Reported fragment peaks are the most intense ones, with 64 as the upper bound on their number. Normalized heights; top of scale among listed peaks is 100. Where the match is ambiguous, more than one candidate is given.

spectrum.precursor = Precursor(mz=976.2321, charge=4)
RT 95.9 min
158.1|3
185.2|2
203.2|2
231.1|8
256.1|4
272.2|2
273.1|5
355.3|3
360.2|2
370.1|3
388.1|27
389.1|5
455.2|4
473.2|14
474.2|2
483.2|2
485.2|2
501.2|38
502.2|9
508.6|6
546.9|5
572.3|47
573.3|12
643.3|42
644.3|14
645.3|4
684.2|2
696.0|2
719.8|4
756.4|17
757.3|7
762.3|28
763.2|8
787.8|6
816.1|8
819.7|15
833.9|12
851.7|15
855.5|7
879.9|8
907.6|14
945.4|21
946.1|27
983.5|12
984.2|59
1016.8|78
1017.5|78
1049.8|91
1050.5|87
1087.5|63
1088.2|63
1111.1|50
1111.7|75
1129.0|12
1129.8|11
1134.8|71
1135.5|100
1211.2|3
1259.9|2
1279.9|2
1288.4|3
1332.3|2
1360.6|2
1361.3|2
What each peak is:
272.2 y(2)
819.7 y(15)(2+)
1288.4 y(25)(2+)
1360.6 y(27)(2+)
907.6 y(27)(3+)
945.4 y(28)(3+)
1016.8 y(30)(3+)
1049.8 y(31)(3+)
1087.5 y(32)(3+)
1111.1 y(33)(3+)
1134.8 y(34)(3+)
158.1 b(1)
273.1 b(2)
388.1 b(3)
501.2 b(4)
572.3 b(5)
643.3 b(6)
756.4 b(7)
855.5 b(8)
256.1 b(2)-17
370.1 b(3)-18
483.2 b(4)-18
360.2 a(3)
473.2 a(4)
762.3 y(22)(3+) or y(14)(2+)
1129.0 y(34)-18(3+) or y(34)-17(3+)
389.1 b(3) isotope
502.2 b(4) isotope
573.3 b(5) isotope
644.3 b(6) isotope
757.3 b(7) isotope
Ranked matches:
1. [+42.0106]-DDDIAALVVDNGSGMCKAGFAGDDAPRAVFPSIVGRPR - almost certain, 98%
Elemental formula: C167H265N49O55S2 | Explained intensity: 53% | Bonds covered: 13 of 37 | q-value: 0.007 | Protein match: Actin, cytoplasmic 1 (Actb, P60710) | Precursor neutral mass: 3900.899 Da | Order taken from the database: V9-D10, G12-S13, G14-D23, D24-R36, P37-R38

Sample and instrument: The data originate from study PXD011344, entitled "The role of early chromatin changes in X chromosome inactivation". Sample: Mus musculus. The sample: strain: TX1072 female embryonic stem cell line or derived clone; material: embryonic stem cell nuclear extract; extract: anti-FLAG immunoprecipitation, on-bead digest. The enzyme used for digestion was trypsin. Setup: Orbitrap Fusion, HCD. MS2 resolution: low (0.5 m/z tolerance).